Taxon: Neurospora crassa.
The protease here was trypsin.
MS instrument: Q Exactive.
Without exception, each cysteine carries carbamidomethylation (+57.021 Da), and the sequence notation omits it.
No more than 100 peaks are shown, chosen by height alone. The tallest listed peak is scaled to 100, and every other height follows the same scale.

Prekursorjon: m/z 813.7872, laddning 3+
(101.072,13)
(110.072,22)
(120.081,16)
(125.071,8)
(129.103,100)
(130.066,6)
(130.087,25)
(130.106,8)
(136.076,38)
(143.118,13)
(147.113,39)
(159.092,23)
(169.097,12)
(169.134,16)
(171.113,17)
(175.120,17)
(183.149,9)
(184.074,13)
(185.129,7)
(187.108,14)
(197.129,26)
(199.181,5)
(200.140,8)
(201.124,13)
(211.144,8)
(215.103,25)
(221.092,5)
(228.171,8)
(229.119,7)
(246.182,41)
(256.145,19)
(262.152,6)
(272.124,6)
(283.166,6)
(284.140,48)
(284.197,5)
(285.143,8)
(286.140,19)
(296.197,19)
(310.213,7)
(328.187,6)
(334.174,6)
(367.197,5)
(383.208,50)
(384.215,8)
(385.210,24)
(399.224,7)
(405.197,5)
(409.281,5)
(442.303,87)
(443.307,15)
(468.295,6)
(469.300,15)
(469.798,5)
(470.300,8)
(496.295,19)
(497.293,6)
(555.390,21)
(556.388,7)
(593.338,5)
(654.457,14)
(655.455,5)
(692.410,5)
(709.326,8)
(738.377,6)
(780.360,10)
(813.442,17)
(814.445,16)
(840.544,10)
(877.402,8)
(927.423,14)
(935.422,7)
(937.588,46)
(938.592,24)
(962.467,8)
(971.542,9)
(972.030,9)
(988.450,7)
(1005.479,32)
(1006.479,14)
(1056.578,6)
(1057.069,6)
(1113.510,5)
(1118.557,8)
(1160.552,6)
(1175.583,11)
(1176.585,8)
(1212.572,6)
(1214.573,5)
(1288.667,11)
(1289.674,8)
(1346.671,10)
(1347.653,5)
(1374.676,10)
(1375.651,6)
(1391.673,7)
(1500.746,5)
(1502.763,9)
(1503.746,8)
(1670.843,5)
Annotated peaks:
  147.11 y1
  246.18 y2
  442.30 y4
  555.39 y5
  654.46 y6
  840.54 y7
  937.59 y8
  469.30 y8(2+)
  971.54 y17(2+)
  1056.58 y19(2+)
  215.10 b2
  328.19 b3
  385.21 b4
  1374.68 b13
  1502.76 b14
  129.10 y1-H2O
  130.09 y1-NH3
  228.17 y2-H2O
  367.20 b4-H2O
  187.11 a2
  1346.67 a13
  284.20 int LGI
  286.14 int DLG
  296.20 int PVV
  310.21 int VLP
  383.21 int PWV
  399.22 int DLGI
  409.28 int VLPV
  496.30 int PWVL
  692.41 int PWVLPV
  136.08 Y immonium
  159.09 W immonium
  130.11 y1-H2O isotope
  384.22 int PWV isotope
  443.31 y4 isotope
  469.80 y8(2+) isotope
  556.39 y5 isotope
  655.46 y6 isotope
  938.59 y8 isotope
Proposed peptides:
* VDLGIGAYRDENAKPWVLPVVK - high
Error: +3.1 ppm
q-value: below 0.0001
Protein: Aspartate aminotransferase (NCU07941, Q7S9X7)
Residues: 98-119
Organism: Neurospora crassa
Neutral mass: 2438.340 Da
Residues the ladder does not order: V1-D2, G6-A13, P19-V20